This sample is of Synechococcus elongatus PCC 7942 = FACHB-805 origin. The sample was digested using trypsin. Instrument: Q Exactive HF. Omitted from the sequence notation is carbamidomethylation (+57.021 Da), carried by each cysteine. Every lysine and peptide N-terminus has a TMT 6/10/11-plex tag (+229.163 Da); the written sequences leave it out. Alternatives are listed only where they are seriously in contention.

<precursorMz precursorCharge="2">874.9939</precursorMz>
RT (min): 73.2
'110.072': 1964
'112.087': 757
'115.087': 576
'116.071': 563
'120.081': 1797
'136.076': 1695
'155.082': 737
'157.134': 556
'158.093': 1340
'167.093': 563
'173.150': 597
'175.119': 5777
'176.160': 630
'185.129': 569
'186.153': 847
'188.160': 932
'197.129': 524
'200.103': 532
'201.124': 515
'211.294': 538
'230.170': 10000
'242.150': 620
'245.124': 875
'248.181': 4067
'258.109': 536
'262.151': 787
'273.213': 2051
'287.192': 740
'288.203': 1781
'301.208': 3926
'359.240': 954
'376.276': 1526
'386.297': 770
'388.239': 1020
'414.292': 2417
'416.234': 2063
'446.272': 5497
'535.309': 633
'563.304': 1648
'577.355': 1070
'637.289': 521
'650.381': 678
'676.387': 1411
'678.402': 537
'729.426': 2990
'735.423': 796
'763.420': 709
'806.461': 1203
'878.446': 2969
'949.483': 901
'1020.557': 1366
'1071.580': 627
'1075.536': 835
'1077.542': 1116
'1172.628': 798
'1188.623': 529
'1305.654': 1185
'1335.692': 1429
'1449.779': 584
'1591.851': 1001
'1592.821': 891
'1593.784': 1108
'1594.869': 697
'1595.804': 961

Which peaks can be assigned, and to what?
175.12	y1 +R
288.20	y2 +L
359.24	y3 +A
729.43	y6 +LQE
1071.58	y10
1172.63	y11 +T
1335.69	y12 +Y
301.21	b1 +A
414.29	b2 +L
577.36	b3 +Y
678.40	b4 +T
735.42	b5 +G
806.46	b6 +A
1020.56	b8 +VD
158.09	y1-17
273.21	a1
386.30	a2
112.09	R-17 immonium
136.08	Y immonium
230.17	tag ion

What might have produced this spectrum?
ALYTGAVDLQEALR (very strong)
Looks chimeric with: GEFLSDAQLDALSR, charge 2, m/z 875.96; its peaks: y2 262.15, b2 416.23, y4 446.27, b3 563.30, b4 676.39, b5 763.42, b6 878.45, b7 949.48, y10 1075.54, b8 1077.54, y11 1188.62, b10 1305.65